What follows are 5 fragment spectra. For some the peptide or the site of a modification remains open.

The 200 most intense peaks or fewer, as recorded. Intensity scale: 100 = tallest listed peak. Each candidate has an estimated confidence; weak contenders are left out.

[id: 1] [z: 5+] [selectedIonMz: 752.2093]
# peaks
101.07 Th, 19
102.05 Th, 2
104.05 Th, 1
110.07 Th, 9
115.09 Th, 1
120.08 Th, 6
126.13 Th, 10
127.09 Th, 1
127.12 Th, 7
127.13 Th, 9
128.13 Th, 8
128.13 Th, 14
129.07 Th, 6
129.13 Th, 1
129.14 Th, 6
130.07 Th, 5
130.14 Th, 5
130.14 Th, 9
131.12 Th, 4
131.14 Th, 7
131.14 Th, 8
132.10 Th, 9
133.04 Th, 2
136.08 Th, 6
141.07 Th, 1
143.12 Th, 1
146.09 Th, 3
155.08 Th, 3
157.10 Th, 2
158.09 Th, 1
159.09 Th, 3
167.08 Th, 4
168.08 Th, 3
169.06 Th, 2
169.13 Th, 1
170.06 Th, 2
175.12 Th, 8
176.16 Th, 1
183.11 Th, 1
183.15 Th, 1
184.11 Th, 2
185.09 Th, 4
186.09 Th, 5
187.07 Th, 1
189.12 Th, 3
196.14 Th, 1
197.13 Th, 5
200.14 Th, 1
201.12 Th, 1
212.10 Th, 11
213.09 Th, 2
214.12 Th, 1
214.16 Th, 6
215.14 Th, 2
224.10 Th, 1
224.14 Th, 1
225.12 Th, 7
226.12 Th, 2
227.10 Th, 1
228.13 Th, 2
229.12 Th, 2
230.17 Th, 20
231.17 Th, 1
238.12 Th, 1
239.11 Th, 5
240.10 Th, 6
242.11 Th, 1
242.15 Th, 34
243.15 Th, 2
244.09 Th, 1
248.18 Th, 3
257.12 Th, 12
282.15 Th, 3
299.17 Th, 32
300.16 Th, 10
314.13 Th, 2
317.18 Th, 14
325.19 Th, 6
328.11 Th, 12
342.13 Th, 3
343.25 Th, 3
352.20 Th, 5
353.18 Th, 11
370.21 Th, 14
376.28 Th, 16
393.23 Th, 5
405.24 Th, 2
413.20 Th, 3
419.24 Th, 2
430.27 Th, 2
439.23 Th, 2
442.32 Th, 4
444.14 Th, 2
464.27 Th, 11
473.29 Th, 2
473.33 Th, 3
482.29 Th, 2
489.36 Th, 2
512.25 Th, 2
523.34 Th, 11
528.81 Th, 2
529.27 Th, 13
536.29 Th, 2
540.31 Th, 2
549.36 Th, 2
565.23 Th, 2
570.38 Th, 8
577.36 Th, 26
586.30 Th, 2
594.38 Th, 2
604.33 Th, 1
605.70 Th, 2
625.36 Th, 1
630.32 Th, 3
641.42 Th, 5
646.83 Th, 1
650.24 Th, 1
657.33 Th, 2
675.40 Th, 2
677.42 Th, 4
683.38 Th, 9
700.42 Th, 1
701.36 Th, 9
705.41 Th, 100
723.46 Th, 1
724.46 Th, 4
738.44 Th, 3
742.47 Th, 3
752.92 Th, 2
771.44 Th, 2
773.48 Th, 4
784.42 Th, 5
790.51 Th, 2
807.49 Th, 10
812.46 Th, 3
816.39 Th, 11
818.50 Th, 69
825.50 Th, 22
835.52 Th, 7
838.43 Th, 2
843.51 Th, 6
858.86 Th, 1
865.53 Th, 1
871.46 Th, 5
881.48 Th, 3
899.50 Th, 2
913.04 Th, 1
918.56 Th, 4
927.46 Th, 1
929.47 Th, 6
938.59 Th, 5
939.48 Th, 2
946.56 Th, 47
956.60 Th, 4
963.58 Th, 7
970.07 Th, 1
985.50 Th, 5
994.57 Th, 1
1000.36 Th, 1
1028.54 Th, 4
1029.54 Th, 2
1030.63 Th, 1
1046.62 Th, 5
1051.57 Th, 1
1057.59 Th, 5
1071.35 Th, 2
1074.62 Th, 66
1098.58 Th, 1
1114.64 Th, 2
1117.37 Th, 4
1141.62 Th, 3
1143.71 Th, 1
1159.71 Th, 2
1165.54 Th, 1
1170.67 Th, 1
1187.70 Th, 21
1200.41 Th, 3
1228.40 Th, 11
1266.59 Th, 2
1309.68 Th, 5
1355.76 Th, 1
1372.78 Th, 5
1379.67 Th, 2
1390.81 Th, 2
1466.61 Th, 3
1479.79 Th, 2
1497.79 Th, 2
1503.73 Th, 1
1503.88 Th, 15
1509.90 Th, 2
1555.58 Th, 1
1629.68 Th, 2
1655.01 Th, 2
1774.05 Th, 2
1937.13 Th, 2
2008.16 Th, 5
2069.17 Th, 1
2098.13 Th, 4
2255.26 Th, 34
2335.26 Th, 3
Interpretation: [+229.1629]-IVQATTLLTMDK[+229.1629]YAPDDIPNINSTC[+57.0215]FK[+229.1629] (probable, 90%)
Mods: a TMT 6/10/11-plex tag on the N-terminus, a TMT 6/10/11-plex tag on K12, carbamidomethylation on C25 and a TMT 6/10/11-plex tag on K27 | Mass error: +0.4 ppm | Bonds covered: 19 of 26 | Organism: Homo sapiens
Marked peaks: 825.50 b6-H2O, 230.17 whole tag, 101.07 imm Q, 376.28 y1, 128.13 tag reporter, 523.34 y2, 126.13 tag reporter, 130.14 tag reporter, 683.38 y3, 127.13 tag reporter, 570.38 b3, 131.14 tag reporter, 128.13 tag reporter, 127.12 tag reporter, 131.14 tag reporter, 129.14 tag reporter, 843.51 b6, 120.08 imm F, 136.08 imm Y, 130.14 tag reporter, 985.50 y6, 1309.68 y9, 784.42 y4, 2008.16 b14, 641.42 b4, 871.46 y5, 938.59 b7-H2O, 724.46 b5-H2O, 442.32 b2, 956.60 b7, 343.25 b1, 742.47 b5, 2335.26 b17, 1774.05 b12, 1937.13 b13, 133.04 imm C(cam), 231.17 whole tag iso1, 104.05 imm M, 1098.58 y7, 129.13 tag reporter, 646.83 y9-NH3(2+)

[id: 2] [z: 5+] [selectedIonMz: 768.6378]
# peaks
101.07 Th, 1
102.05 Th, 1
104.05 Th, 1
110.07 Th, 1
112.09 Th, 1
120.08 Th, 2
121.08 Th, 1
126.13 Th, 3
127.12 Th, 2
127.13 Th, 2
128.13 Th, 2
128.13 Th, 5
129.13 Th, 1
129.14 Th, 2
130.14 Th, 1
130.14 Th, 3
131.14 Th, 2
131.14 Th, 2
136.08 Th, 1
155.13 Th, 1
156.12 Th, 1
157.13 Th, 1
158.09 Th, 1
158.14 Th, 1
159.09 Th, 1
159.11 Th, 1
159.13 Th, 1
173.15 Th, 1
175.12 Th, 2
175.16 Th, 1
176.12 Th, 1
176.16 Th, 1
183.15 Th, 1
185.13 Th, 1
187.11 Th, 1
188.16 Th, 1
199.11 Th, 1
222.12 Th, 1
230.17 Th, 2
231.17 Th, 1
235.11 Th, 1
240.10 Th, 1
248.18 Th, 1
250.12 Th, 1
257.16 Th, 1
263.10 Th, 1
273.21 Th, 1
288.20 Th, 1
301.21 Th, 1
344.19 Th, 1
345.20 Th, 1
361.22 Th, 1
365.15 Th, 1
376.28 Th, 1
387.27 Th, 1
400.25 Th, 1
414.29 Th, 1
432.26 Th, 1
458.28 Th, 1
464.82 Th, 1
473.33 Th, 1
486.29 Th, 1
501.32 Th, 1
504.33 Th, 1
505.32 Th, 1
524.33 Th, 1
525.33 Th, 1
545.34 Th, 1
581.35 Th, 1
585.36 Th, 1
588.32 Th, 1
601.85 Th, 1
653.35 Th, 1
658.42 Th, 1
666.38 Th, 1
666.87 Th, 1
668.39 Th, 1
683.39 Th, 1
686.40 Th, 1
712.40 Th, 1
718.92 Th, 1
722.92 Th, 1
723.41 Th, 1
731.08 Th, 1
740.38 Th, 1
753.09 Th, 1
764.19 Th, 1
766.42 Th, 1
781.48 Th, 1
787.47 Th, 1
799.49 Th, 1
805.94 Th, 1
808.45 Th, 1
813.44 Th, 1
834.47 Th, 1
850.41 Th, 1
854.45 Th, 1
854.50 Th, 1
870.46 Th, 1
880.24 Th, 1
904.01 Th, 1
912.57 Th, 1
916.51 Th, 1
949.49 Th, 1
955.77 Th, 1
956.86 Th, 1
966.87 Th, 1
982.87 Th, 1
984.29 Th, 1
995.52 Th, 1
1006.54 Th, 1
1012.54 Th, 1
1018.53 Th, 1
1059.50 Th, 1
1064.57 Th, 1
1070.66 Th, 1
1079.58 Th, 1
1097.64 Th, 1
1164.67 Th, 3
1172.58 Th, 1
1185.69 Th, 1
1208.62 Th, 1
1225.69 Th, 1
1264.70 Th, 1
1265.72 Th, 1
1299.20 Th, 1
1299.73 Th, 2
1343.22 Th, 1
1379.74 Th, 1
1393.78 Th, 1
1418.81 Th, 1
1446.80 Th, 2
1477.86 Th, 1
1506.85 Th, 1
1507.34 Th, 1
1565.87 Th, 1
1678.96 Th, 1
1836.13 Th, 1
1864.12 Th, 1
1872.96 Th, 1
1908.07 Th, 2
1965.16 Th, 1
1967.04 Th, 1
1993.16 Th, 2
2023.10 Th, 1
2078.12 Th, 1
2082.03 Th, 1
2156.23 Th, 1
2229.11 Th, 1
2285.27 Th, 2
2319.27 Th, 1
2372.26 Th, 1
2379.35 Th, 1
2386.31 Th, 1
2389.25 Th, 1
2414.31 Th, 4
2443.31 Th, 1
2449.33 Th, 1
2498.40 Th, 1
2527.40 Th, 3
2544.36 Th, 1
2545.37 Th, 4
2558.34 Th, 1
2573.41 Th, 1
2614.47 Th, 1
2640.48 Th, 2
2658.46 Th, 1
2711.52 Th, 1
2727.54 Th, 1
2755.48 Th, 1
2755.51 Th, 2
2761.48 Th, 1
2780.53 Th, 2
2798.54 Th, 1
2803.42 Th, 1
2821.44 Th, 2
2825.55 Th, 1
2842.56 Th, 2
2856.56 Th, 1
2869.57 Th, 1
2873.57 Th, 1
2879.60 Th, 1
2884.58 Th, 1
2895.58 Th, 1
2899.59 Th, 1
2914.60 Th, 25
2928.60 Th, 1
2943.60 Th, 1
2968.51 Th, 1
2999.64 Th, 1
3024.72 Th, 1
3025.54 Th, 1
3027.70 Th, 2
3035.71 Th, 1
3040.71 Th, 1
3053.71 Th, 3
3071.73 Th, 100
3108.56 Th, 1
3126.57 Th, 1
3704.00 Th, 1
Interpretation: [+229.1629]-QQVTILATPLPEESMK[+229.1629]QELQNLRDEIK[+229.1629] (possible, 60%)
Marked peaks: 128.13 tag reporter, 2545.37 y17, 1164.67 b9-NH3, 126.13 tag reporter, 2527.40 y17-H2O, 130.14 tag reporter, 230.17 whole tag, 128.13 tag reporter, 131.14 tag reporter, 127.13 tag reporter, 129.14 tag reporter, 2640.48 y18-H2O, 127.12 tag reporter, 131.14 tag reporter, 2755.51 y19, 130.14 tag reporter, 686.40 b4, 376.28 y1, 668.39 b4-H2O, 799.49 b5, 781.48 b5-H2O, 3040.71 y22, 912.57 b6, 2319.27 y15, 2856.56 y20, 2658.46 y18, 231.17 whole tag iso1, 486.29 b2, 104.05 imm M, 102.05 imm E, 585.36 b3, 112.09 imm R-NH3, 1264.70 y17-NH3(2+), 101.07 imm Q, 129.13 tag reporter

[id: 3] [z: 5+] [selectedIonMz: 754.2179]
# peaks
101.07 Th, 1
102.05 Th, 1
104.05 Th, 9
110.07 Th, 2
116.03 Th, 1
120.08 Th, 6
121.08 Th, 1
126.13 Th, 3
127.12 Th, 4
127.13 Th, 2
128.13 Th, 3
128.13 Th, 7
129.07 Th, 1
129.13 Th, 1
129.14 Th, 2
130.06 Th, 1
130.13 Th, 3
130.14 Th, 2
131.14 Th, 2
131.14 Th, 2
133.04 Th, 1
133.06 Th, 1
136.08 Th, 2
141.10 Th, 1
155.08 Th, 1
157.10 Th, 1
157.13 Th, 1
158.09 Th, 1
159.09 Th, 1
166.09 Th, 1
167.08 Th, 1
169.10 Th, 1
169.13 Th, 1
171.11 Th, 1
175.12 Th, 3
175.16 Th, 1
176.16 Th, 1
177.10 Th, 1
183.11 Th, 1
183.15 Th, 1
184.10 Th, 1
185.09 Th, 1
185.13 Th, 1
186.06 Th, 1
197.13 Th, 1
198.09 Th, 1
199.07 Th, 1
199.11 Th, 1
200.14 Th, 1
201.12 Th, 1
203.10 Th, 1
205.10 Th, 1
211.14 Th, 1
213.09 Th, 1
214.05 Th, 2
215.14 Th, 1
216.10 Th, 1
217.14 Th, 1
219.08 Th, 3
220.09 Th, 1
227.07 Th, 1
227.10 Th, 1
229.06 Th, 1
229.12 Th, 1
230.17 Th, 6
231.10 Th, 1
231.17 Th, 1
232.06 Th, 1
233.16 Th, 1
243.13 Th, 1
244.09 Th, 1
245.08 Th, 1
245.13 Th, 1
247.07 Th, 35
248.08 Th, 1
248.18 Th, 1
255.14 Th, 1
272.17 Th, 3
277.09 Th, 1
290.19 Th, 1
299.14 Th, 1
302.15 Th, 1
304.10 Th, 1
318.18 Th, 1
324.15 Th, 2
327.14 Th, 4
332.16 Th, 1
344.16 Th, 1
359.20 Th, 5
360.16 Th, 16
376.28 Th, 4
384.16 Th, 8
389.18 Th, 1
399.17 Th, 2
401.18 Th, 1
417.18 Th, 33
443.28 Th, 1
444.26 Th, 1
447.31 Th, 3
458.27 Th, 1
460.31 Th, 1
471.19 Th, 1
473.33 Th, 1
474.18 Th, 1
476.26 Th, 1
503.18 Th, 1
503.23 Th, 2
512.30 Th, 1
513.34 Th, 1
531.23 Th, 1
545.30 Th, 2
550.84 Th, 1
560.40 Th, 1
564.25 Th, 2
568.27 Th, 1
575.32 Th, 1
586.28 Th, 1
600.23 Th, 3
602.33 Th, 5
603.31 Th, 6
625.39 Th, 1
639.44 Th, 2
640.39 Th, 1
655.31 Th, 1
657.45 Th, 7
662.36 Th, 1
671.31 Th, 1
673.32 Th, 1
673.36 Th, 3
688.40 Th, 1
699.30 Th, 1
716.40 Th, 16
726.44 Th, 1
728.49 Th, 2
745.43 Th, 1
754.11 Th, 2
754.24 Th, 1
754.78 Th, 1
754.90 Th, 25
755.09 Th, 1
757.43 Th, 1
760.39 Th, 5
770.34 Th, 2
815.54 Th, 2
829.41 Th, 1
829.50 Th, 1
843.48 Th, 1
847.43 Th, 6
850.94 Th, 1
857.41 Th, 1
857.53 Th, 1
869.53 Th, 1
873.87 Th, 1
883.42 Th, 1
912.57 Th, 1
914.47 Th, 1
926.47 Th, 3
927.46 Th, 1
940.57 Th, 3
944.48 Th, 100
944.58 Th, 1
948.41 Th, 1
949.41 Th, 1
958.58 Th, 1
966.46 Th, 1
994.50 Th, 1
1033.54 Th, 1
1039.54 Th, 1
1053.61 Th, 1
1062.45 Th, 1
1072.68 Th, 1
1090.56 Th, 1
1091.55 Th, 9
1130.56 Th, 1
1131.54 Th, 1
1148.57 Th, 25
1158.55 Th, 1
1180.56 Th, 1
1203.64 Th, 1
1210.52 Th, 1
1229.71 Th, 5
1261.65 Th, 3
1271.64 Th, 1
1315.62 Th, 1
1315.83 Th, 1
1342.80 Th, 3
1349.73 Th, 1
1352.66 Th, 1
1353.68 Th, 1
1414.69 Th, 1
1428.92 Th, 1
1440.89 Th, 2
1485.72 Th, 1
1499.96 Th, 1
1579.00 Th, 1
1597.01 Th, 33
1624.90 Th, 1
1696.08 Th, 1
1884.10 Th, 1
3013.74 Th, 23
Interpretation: [+229.1629]-NVC[+57.0215]LPPEM[+15.9949]EVALTEDQVPALK[+229.1629]TEAPLAK[+229.1629] (probable, 90%)
Mods: a TMT 6/10/11-plex tag on the N-terminus, carbamidomethylation on C3, oxidation on M8, a TMT 6/10/11-plex tag on K21 and a TMT 6/10/11-plex tag on K28 | Mass error: +0.7 ppm | Bonds covered: 20 of 27 | Organism: Homo sapiens
Marked peaks: 1597.01 y11, 716.40 b4, 104.05 imm M, 128.13 tag reporter, 657.45 y4, 230.17 whole tag, 603.31 b3, 376.28 y1, 127.12 tag reporter, 128.13 tag reporter, 447.31 y2, 940.57 y7-H2O, 130.13 tag reporter, 126.13 tag reporter, 130.14 tag reporter, 127.13 tag reporter, 129.14 tag reporter, 639.44 y4-H2O, 131.14 tag reporter, 131.14 tag reporter, 728.49 y5, 688.40 a4, 1315.62 b9, 443.28 b2, 1039.54 b7, 102.05 imm E, 1414.69 b10, 1315.83 y8, 560.40 y3, 101.07 imm Q, 1696.08 y12, 1499.96 y10, 133.04 imm C(cam), 958.58 y7, 1428.92 y9, 912.57 y13(2+), 575.32 a3, 1485.72 b11, 586.28 b3-NH3, 1579.00 y11-H2O, 231.17 whole tag iso1, 129.13 tag reporter, 857.53 y6

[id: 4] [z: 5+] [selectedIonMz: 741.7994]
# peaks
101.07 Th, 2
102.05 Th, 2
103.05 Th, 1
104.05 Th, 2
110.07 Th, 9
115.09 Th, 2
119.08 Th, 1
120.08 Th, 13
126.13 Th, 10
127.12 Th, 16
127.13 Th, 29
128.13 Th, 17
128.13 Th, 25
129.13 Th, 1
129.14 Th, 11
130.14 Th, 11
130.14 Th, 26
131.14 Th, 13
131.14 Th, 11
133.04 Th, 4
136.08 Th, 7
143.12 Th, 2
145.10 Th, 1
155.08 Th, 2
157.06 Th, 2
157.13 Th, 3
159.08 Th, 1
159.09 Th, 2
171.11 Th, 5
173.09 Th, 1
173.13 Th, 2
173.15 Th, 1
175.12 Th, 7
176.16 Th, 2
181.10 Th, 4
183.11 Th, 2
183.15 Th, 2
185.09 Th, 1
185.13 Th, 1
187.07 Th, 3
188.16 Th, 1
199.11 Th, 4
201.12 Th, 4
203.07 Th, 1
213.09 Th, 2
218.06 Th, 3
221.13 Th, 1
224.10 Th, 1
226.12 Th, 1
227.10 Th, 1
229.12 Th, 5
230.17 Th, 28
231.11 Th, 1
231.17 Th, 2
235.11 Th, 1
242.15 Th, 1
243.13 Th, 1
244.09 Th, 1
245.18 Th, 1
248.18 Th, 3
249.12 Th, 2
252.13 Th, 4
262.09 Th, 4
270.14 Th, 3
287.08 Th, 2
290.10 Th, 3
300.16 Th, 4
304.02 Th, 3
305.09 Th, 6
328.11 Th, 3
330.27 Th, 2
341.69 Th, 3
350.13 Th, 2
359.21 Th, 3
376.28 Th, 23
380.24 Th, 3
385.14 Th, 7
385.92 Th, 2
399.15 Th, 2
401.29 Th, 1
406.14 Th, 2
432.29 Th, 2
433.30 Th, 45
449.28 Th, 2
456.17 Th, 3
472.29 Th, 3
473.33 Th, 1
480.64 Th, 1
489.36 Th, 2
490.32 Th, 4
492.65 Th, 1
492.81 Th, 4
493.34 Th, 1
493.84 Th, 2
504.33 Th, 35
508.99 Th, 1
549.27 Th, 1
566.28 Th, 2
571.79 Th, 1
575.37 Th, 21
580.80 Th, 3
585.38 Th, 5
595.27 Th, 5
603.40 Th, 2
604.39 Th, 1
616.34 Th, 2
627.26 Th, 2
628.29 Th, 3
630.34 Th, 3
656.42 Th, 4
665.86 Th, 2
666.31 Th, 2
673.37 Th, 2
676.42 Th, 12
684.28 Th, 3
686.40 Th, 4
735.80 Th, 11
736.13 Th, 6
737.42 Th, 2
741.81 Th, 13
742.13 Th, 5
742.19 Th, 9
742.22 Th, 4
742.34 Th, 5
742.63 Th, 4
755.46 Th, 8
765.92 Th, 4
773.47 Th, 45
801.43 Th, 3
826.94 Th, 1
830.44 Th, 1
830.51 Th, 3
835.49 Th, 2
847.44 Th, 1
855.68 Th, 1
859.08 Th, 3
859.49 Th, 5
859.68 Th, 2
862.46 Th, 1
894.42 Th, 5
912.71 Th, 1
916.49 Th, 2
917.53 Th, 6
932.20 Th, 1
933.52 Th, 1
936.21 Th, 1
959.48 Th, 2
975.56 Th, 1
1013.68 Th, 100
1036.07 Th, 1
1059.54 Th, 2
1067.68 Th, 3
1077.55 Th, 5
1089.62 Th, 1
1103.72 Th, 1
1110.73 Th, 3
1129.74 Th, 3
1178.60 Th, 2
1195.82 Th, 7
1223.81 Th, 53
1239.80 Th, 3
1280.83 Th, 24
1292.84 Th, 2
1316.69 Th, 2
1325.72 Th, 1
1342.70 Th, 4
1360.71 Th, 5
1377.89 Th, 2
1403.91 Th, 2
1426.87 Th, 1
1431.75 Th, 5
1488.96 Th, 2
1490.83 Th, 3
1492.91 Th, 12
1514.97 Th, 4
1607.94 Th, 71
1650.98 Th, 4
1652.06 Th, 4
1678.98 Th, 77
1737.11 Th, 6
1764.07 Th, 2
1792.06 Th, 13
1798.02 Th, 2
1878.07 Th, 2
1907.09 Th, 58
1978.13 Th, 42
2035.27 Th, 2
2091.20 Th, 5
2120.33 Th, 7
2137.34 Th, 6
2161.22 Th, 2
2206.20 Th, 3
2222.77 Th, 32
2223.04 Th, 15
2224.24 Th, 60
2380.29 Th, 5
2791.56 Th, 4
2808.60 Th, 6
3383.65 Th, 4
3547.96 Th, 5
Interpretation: [+229.1629]-ELLAK[+229.1629]PIGPDDAIDALSSDFTC[+57.0215]GSPTAAGK[+229.1629] (confident, 99%)
Mods: a TMT 6/10/11-plex tag on the N-terminus, a TMT 6/10/11-plex tag on K5, carbamidomethylation on C22 and a TMT 6/10/11-plex tag on K30 | Mass error: +0.5 ppm | Bonds covered: 27 of 29
Marked peaks: 1013.68 b5, 1678.98 b12, 1607.94 b11, 1907.09 b14, 1223.81 b7, 433.30 y2, 773.47 y6, 1978.13 b15, 504.33 y3, 127.13 tag reporter, 230.17 whole tag, 130.14 tag reporter, 128.13 tag reporter, 1280.83 b8, 376.28 y1, 575.37 y4, 128.13 tag reporter, 127.12 tag reporter, 131.14 tag reporter, 120.08 imm F, 1792.06 b13, 1492.91 b10, 676.42 y5, 129.14 tag reporter, 131.14 tag reporter, 130.14 tag reporter, 126.13 tag reporter, 755.46 y6-H2O, 385.14 int GPDD, 1195.82 a7, 917.53 y8, 305.09 int C[+57.0215]GS, 171.11 int IG, 595.27 int PIGPDD, 2091.20 b16, 229.12 int ID, 1077.55 y9, 2380.29 b19, 585.38 b3, 199.11 int PT, 262.09 int TC[+57.0215], 656.42 b4, 133.04 imm C(cam), 181.10 int PT-H2O, 300.16 int DAI, 252.13 int PTA-H2O, 201.12 int LS, 1650.98 a12, 290.10 int SSD, 328.11 int PDD, 580.80 y10-H2O(2+), 187.07 int DA, 270.14 int PTA, 472.29 b2, 157.13 int LA-CO, 218.06 int C[+57.0215]G, 1110.73 b6, 359.21 b1, 1377.89 b9, 102.05 imm E, 155.08 int GP, 1764.07 a13, 213.09 int PD, 249.12 int FT, 627.26 int PDDAID, 2161.22 b17-NH3, 143.12 int IG-CO, 183.11 int LS-H2O, 173.13 int LS-CO, 399.15 int PDDA, 231.17 whole tag iso1, 1059.54 y9-H2O, 603.40 b7-H2O(2+), 287.08 int C[+57.0215]GS-H2O, 1178.60 y10, 406.14 int TC[+57.0215]GS, 350.13 int SDF, 129.13 tag reporter, 1089.62 b17(2+), 221.13 int FT-CO, 185.13 int LA, 145.10 int TA-CO, 203.07 int SD, 185.09 int SP, 231.11 int FT-H2O, 159.08 int DA-CO, 173.09 int TA

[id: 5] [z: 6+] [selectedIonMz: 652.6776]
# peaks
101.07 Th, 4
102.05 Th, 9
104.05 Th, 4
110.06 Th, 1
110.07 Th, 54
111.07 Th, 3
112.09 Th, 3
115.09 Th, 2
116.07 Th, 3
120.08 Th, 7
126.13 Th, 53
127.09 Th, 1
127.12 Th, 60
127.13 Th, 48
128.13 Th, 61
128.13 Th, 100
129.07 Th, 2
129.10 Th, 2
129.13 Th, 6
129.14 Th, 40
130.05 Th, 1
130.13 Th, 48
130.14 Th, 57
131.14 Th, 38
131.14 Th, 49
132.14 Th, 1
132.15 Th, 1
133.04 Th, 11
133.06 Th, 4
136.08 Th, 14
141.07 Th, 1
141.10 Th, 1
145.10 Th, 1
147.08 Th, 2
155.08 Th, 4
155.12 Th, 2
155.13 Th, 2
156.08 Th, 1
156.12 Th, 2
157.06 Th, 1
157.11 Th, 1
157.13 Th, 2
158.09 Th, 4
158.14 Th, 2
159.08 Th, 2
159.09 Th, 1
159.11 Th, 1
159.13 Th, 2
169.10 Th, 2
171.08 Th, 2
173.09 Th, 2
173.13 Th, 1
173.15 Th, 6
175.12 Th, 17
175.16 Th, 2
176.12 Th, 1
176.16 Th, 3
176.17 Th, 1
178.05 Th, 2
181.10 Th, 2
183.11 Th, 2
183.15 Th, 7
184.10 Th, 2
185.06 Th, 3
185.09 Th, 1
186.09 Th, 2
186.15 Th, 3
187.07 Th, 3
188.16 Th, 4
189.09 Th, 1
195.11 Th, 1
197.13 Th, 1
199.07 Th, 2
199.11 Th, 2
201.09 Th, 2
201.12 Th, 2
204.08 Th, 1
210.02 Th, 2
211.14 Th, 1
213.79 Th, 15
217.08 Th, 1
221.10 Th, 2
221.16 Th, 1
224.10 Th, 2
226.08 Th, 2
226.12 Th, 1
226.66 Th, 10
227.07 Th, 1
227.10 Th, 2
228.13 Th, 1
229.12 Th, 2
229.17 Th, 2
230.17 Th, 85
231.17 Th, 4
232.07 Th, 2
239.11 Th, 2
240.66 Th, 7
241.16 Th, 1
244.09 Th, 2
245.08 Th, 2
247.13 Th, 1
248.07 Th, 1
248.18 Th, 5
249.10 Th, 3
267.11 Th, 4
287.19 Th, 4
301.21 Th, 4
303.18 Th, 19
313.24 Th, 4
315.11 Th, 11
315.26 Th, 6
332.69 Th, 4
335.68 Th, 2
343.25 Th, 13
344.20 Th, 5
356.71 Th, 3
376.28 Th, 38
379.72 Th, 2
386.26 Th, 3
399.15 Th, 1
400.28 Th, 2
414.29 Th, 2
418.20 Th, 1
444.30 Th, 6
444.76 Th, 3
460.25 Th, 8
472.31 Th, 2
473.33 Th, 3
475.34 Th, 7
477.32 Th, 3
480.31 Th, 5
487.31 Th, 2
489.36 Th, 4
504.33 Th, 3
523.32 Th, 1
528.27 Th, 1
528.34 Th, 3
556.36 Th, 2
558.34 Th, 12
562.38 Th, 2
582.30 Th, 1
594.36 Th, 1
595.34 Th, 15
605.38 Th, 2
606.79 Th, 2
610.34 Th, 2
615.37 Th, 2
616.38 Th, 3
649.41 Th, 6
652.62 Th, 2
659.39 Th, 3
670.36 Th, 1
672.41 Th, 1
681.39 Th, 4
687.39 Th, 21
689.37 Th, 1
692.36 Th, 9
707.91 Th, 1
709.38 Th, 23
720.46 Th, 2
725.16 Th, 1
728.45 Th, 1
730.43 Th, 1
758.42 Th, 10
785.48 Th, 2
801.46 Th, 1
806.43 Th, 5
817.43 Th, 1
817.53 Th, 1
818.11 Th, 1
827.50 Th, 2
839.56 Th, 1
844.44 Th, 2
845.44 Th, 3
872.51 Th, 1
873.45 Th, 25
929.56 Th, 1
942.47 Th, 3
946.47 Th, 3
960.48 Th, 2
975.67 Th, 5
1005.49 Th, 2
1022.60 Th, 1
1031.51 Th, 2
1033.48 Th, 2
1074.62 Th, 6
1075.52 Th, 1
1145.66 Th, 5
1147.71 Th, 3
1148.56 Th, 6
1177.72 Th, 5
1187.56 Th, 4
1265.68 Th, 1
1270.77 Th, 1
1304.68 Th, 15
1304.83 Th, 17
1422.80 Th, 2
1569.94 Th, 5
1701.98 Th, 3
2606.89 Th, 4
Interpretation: [+229.1629]-LHDNPLTDENK[+229.1629]EHEADTANMSDK[+229.1629]ELK[+229.1629] (probable, 90%)
Mods: a TMT 6/10/11-plex tag on the N-terminus, a TMT 6/10/11-plex tag on K11, a TMT 6/10/11-plex tag on K23 and a TMT 6/10/11-plex tag on K26 | Mass error: +0.8 ppm | Bonds covered: 10 of 25 | Organism: Homo sapiens
Marked peaks: 128.13 tag reporter, 230.17 whole tag, 128.13 tag reporter, 127.12 tag reporter, 130.14 tag reporter, 110.07 imm H, 126.13 tag reporter, 131.14 tag reporter, 127.13 tag reporter, 130.13 tag reporter, 129.14 tag reporter, 376.28 y1, 131.14 tag reporter, 709.38 b4, 595.34 b3, 343.25 b1, 692.36 b4-NH3, 102.05 imm E, 240.66 b2(2+), 129.13 tag reporter, 315.26 a1, 1177.72 y6, 806.43 b5, 975.67 y4, 480.31 b2, 489.36 y2, 681.39 a4, 104.05 imm M, 231.17 whole tag iso1, 111.07 imm H iso1, 1422.80 y8, 241.16 b2(2+) iso1, 689.37 int SDK[+229.1629]E, 132.15 tag reporter iso1, 132.14 tag reporter iso1

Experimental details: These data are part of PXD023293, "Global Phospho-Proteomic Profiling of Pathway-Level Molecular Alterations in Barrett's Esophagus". The sample was taken from Homo sapiens. Digestion: trypsin. Tandem mass spectra were obtained on Q Exactive HF-X. Peaks come from MaxQuant's processed lists, in which most multiply charged fragments are given as 1+.